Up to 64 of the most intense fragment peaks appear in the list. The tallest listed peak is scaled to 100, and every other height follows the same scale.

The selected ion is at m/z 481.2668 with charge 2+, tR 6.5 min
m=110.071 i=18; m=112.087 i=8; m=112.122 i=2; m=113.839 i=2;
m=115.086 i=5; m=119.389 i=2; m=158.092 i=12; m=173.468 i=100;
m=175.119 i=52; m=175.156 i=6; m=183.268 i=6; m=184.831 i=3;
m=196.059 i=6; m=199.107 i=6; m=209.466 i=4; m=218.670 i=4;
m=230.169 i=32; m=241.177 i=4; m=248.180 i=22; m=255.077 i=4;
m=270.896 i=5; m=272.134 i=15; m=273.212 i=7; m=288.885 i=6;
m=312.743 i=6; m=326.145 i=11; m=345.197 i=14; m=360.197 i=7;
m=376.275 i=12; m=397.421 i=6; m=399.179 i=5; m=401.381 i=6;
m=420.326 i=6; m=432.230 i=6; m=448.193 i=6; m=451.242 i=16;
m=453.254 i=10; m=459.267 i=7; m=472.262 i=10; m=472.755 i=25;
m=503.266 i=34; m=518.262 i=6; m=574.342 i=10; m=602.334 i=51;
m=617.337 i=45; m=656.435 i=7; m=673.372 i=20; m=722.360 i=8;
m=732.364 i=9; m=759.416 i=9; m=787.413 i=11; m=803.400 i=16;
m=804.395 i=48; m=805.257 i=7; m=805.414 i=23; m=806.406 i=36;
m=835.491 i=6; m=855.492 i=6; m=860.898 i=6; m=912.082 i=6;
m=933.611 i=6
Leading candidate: [TMT6plex]-DSAVANR
Probability correct: 0.98
Lower-ranked matches: none in contention
Mods: a TMT 6/10/11-plex tag on the N-terminus | Theoretical neutral mass: 960.5191 Da | Share of listed intensity explained: 43% | Cleavages seen: 6 of 6 | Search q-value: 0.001 | Source protein: Vacuolar import and degradation protein 21 (CTHT_0071480, G0SFN4) | Species: Chaetomium thermophilum | Measured neutral mass: 960.519 Da | Order taken from the database: none
Annotation: 175.12 = y1, 360.20 = y3, 459.27 = y4, 617.34 = y6, 345.20 = b1, 432.23 = b2, 503.27 = b3, 602.33 = b4, 673.37 = b5, 787.41 = b6, 158.09 = y1-17, 272.13 = y2-17, 574.34 = a4, 759.42 = a6, 472.26 = precursor-18^2, 472.76 = precursor-17^2, 112.09 = imm(R-17), 230.17 = tag ion

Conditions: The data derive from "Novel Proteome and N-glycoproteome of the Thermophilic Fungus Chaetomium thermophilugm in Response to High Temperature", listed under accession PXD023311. Derived from Thermochaetoides thermophila. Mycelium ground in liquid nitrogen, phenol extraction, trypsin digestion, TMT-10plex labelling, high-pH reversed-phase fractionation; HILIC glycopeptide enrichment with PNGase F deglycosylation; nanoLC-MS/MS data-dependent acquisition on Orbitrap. Recorded for this sample: strain: CGMCC 3.17990; material: mycelium; medium: CCM medium; time: 3 days growth; temperature: 30, 50 and 55 °C mixed in one TMT set; fraction: 3. Protease for the digest: trypsin. Mass spectrometer Q Exactive Plus, fragmentation HCD.